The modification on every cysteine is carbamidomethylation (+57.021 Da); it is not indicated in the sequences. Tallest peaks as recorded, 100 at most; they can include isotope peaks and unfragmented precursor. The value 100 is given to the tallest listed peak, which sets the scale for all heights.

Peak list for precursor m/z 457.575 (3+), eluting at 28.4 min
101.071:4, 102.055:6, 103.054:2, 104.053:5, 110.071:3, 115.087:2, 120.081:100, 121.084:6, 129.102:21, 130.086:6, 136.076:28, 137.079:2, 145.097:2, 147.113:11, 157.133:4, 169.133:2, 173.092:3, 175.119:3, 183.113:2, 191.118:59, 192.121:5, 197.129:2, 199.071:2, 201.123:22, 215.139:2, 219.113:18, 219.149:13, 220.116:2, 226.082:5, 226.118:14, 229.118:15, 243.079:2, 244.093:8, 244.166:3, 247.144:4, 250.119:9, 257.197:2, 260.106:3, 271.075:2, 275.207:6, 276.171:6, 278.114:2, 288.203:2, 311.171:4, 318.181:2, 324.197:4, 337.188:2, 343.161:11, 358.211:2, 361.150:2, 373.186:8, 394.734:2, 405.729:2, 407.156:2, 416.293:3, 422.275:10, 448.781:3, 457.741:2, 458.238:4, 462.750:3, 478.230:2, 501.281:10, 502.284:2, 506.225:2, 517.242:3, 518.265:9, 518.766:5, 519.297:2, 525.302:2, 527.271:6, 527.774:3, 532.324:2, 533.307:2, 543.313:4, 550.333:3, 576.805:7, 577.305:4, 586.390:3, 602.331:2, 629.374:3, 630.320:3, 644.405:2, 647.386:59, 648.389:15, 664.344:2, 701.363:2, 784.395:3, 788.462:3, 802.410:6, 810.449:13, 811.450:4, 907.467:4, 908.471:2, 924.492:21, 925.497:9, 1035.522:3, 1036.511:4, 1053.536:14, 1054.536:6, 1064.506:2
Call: AFVENYPQFKK [almost certain]
Modified residues: none; Elemental formula: C66H95N15O17; Calculated monoisotopic mass: 1369.7030 Da; Matched intensity: 85%; Backbone bonds with an ion: 9 of 10; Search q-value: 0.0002; From protein: Vacuolar protein sorting-associated protein 45 (VPS45, Q9NRW7); Location: 313-323; Organism: Homo sapiens
Ion assignments:
120.081	imm. F
647.386	y5
191.118	a2
136.076	imm. Y
201.123	internal VE-CO
924.492	y7
129.102	y1-H2O
219.113	b2
229.118	internal VE
648.389	y5 M+1
1053.536	y8
226.118	internal PQ
219.149	internal FV-CO
810.449	y6
343.161	internal VEN
147.113	y1
501.281	internal PQFK
422.275	y3
518.265	y8-H2O++
250.119	internal NY-CO
925.497	y7 M+1
244.093	internal EN
373.186	internal PQF
576.805	y9++
121.084	imm. F M+1
102.055	imm. E
275.207	y2
276.171	internal FK
527.271	y8++
130.086	y1-NH3
1054.536	y8 M+1
518.766	y8-H2O++ M+1
226.082	internal EN-H2O
192.121	a2 M+1
577.305	y9++ M+1
811.450	y6 M+1
247.144	internal FV
907.467	y7-NH3
1036.511	y8-NH3
324.197	y5++
101.071	imm. Q
1035.522	y8-H2O
527.774	y8++ M+1
550.333	y4
462.750	y7++
405.729	y6++
533.307	y4-NH3
908.471	y7-NH3 M+1
220.116	b2 M+1
318.181	b3
278.114	internal NY
532.324	y4-H2O
506.225	internal VENY
137.079	imm. Y M+1
502.284	internal PQFK M+1
257.197	y2-H2O
407.156	internal ENY

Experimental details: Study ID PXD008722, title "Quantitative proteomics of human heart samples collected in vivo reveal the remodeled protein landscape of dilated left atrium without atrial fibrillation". Taxon: Homo sapiens. The sample: material: right atrium biopsy; clinical group: mitral valve regurgitation; fraction: 9. For digestion, trypsin was used. Precursors were fragmented using HCD; instrument: Q Exactive.